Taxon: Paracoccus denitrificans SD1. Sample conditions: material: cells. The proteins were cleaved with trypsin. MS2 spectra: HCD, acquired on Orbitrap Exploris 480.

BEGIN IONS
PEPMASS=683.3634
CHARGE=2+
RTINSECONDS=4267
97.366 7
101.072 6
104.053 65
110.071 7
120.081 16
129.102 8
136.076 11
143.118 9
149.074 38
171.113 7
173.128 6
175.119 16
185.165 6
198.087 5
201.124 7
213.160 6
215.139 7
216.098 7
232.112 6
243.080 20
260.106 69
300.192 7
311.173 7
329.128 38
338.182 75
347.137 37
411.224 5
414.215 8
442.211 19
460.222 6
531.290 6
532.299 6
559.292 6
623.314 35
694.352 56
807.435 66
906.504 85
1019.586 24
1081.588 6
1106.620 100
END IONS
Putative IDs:
#1 MQSIVIAGLDYR | 99%
Elemental formula: C60H100N16O18S | Calculated mass: 1364.7122 Da | Precursor mass error: +0.0 ppm | Explained intensity: 87% | Cleavages seen: 8 of 11 | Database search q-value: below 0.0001 | Protein: Carbon-nitrogen hydrolase family protein (Pden_0448, A1AZ68) | Location: 85-96 | Taxon: Paracoccus denitrificans | Precursor neutral mass: 1364.712 Da
Peak labels: imm(Q) (101.072); imm(M) (104.053); imm(Y) (136.076); int(GL-CO) (143.118); int(GL) (171.113); int(SI-CO) (173.128); y1 (175.119); int(IV-CO) (185.165); int(QS-H2O) (198.087); int(SI) (201.124); int(IV) (213.160); int(QS) (216.098); a2 (232.112); b2-NH3 (243.080); b2 (260.106); int(SIV) (300.192); b3-H2O (329.128); y2 (338.182); b3 (347.137); b4-H2O (442.211); b4 (460.222); b5 (559.292); y5 (623.314); y6 (694.352); y7 (807.435); y8 (906.504); y9 (1019.586); y10 (1106.620)